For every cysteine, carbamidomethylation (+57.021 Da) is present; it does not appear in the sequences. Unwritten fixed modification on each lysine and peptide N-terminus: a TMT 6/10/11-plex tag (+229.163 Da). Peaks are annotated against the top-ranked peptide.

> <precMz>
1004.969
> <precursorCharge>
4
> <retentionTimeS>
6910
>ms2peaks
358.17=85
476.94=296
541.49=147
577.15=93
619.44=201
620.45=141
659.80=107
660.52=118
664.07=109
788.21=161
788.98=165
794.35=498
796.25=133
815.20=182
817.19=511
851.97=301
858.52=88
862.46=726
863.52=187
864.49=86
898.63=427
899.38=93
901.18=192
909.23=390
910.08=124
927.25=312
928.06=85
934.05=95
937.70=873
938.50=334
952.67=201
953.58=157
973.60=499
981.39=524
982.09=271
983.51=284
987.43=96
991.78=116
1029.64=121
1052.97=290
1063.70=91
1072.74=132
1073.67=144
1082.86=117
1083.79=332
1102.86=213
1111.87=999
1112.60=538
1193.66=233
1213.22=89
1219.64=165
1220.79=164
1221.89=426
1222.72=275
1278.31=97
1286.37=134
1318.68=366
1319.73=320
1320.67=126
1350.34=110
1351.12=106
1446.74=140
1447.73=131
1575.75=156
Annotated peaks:
m/z 358.17: b1 or y1-H2O
m/z 476.94: y7²⁺
m/z 541.49: y8²⁺ or b4-H2O
m/z 577.15: y9²⁺
m/z 619.44: y4
m/z 664.07: y11²⁺
m/z 794.35: y13²⁺
m/z 862.46: b7
m/z 863.52: b7 isotope
m/z 898.63: b15²⁺
m/z 909.23: y15²⁺
m/z 937.70: y16²⁺
m/z 952.67: y7
m/z 981.39: y17²⁺
m/z 991.78: b17-H2O²⁺
m/z 1063.70: y8-H2O or b19-H2O²⁺
m/z 1072.74: b19²⁺
m/z 1111.87: y20²⁺
m/z 1219.64: b10
m/z 1221.89: y22²⁺
m/z 1286.37: y23²⁺
m/z 1318.68: b11
m/z 1319.73: b11 isotope
m/z 1350.34: y24²⁺
m/z 1446.74: b12
m/z 1447.73: b12 isotope
m/z 1575.75: b13
Peptide matches:
#1 QGSGSSQ(deam)PMEVQEGYGFGSGDDPYSSAEPHVSGVK, possible
#2 Q(deam)GSGSSQPMEVQEGYGFGSGDDPYSSAEPHVSGVK, possible
Too few site-determining ions to place the modification firmly.
Protein match: Transcription intermediary factor 1-beta (TRIM28, Q13263) | Position in protein: 435-469 | Protein's organism: Homo sapiens

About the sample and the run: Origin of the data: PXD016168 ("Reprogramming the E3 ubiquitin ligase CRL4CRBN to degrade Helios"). Sampled organism(s): Homo sapiens. Proteolysis was carried out with trypsin. These are CID spectra acquired on Orbitrap Fusion Lumos. MS2 resolution: low (0.5 m/z tolerance).